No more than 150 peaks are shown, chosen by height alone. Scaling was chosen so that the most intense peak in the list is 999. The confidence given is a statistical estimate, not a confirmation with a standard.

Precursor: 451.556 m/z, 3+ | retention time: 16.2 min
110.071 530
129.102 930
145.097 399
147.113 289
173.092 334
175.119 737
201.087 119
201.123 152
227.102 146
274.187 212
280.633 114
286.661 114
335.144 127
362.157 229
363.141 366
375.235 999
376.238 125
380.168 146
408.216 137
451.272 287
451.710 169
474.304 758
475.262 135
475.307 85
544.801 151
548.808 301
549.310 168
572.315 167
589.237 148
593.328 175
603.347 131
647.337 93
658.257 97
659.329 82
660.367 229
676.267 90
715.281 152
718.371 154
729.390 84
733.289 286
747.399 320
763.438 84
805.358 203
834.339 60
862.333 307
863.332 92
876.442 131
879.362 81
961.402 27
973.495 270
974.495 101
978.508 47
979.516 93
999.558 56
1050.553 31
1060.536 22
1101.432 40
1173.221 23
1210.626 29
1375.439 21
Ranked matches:
- QNHPESGEVTVR, very high, 99%
Mods: none | Chemical formula: C55H89N19O21 | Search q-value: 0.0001 | Protein match: Histone acetyltransferase p300 (EP300, Q09472) | Residues: 1313-1324 | Organism: Homo sapiens | Neutral mass: 1351.646 Da | Order taken from the database: Q1-H3
Marked peaks: 175.119 = y1, 274.187 = y2, 375.235 = y3, 474.304 = y4, 603.347 = y5, 660.367 = y6, 747.399 = y7, 876.442 = y8, 973.495 = y9, 380.168 = b3, 879.362 = b8, 729.390 = y7-H2O, 362.157 = b3-H2O, 363.141 = b3-NH3, 589.237 = b5-NH3, 676.267 = b6-NH3, 733.289 = b7-NH3, 862.333 = b8-NH3, 961.402 = b9-NH3, 201.123 = int VT, 227.102 = int PE, 110.071 = imm H, 376.238 = y3 isotope, 475.307 = y4 isotope, 863.332 = b8-NH3 isotope, 974.495 = y9 isotope

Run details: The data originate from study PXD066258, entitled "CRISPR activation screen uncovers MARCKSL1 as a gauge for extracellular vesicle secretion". Sample origin: Homo sapiens. Proteolysis: trypsin. The technique used to fragment the peptides was HCD.